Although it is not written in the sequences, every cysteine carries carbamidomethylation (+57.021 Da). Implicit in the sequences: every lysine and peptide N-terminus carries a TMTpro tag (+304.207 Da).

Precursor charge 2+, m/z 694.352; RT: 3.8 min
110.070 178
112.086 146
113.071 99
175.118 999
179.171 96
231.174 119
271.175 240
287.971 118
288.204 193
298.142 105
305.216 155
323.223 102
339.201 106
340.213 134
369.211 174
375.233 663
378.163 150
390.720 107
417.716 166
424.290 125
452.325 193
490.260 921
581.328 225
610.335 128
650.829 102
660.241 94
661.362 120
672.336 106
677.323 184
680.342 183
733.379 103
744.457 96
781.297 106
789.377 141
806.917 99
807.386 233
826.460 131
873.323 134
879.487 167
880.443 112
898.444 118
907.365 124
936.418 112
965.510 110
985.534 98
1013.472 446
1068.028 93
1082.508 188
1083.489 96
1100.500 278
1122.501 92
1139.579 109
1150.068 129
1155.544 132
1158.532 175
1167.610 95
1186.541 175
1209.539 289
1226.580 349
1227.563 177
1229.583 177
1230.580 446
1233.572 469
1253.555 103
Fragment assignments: 112.086 imm R-17; 175.118 y(1); 271.175 y(2)-17; 288.204 y(2); 305.216 tag ion; 375.233 y(3); 424.290 a(1); 490.260 y(4); 581.328 b(2); 789.377 y(7)-18; 807.386 y(7); 880.443 b(5)-18; 898.444 b(5); 936.418 y(8); 1013.472 b(6); 1100.500 b(7)
Proposed sequence: FETTDDSLR
Posterior probability: 99%
Alternatives: none
Modifications: only the fixed ones; Elemental formula: C53[13C]7H95N13[15N]2O22; Backbone bonds with an ion: 6 of 8; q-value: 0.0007; Taxon: Homo sapiens; Peptide ends: one end was not made by the enzyme; Residues the ladder does not order: T3-D5

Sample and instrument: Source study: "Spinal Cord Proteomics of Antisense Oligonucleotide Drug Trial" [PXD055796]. Organism: Homo sapiens. Sample details: run type: fraction series; material: spinal cord tissue; extract: high-pH reversed-phase peptide fraction; fraction: 43. The proteins had been digested by trypsin. Acquired on Orbitrap Astral with HCD.